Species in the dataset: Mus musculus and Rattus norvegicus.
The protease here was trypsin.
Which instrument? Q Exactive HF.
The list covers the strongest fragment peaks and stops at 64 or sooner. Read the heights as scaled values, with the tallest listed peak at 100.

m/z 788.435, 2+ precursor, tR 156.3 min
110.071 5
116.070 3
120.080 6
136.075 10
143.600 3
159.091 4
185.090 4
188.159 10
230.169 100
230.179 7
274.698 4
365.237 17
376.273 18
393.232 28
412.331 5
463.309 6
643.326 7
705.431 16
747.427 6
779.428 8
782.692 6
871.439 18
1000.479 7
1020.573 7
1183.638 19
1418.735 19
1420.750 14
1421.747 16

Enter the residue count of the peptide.
It contains 9 residues.

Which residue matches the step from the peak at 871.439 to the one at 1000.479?
A residue mass of 129.043, that of glutamate (E), matches the observed gap of 129.040.

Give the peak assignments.
376.273 [y1 +K(tmt)], 463.309 [y2 +S], 705.431 [y4 +EL], 1020.573 [y7 +SLD], 1183.638 [y8 +Y], 393.232 [b1 +(tmt)-Y], 643.326 [b3 +YS], 871.439 [b5 +LD], 1000.479 [b6 +E], 365.237 [a1], 779.428 [prec-H2O²⁺], 136.075 [immonium Y], 230.169 [whole tag]

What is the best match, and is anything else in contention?
(tmt)-YYSLDELSK(tmt) (99%)

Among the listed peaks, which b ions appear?
b1, b3, b5 and b6.

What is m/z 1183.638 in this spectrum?
The ion observed at m/z 1183.638 is y8. It represents the last 8 residues (YSLDELSK), charge 1+.